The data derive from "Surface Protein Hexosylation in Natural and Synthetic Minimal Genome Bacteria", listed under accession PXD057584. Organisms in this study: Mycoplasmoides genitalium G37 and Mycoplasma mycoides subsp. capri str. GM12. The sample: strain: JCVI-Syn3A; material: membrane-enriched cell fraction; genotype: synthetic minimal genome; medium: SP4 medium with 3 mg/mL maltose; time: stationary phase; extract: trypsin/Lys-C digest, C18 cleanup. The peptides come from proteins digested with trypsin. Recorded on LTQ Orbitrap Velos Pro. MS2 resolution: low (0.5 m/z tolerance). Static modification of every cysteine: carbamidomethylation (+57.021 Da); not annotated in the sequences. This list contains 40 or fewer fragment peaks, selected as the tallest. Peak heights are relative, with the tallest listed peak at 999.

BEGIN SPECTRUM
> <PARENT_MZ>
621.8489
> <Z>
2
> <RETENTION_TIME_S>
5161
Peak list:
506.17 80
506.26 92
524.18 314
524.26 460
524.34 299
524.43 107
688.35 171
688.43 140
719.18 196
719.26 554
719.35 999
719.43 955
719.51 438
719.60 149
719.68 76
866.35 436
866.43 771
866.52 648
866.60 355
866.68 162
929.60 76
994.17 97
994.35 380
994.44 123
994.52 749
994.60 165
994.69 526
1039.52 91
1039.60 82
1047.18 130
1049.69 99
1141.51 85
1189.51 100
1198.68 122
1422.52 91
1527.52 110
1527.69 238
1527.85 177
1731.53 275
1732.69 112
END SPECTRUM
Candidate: TFKFPFSAIGK
ID confidence: 99%
Chemical formula: C62H91N13O14; Source protein: Dihydrolipoyl dehydrogenase (lpdA, A0AAE2EIN0); Protein positions: 504-514; Order not shown by the fragments: P5-I9, G10-K11
Fragment ions: b4-H2O 506.26, b4 524.26, y7 719.35, y8 866.43, y9 994.52, b9 1039.52, y10 1141.51